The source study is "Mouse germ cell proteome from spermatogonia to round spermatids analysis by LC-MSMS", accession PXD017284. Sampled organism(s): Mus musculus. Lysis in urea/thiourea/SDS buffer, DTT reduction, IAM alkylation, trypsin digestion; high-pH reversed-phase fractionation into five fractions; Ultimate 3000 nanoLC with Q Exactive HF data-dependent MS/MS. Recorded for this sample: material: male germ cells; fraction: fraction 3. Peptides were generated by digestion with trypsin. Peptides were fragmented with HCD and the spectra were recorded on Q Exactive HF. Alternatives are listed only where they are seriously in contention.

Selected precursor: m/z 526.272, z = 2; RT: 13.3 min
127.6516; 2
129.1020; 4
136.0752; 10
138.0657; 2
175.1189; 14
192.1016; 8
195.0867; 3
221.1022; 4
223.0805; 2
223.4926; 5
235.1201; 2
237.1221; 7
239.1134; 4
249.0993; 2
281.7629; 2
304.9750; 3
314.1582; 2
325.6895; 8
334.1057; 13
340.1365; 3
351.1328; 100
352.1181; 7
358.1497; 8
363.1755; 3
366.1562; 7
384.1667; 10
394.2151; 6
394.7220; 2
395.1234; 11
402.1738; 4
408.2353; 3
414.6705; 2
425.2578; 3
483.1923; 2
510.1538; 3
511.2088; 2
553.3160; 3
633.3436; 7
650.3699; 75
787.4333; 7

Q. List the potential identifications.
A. YTHPQHIR
Estimated confidence: 0.99
Other candidates: nothing close

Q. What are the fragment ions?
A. {"imm. Y": 136.0752, "y1": 175.1189, "internal TH-H2O": 221.1022, "a2": 237.1221, "internal TH": 239.1134, "y5(2+)": 325.6895, "internal HPQ": 363.1755, "b3-H2O": 384.1667, "y6(2+)": 394.2151, "b3": 402.1738, "y3-NH3": 408.2353, "y3": 425.2578, "y4": 553.3160, "y5-NH3": 633.3436, "y5": 650.3699, "y6": 787.4333}

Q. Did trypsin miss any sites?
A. None.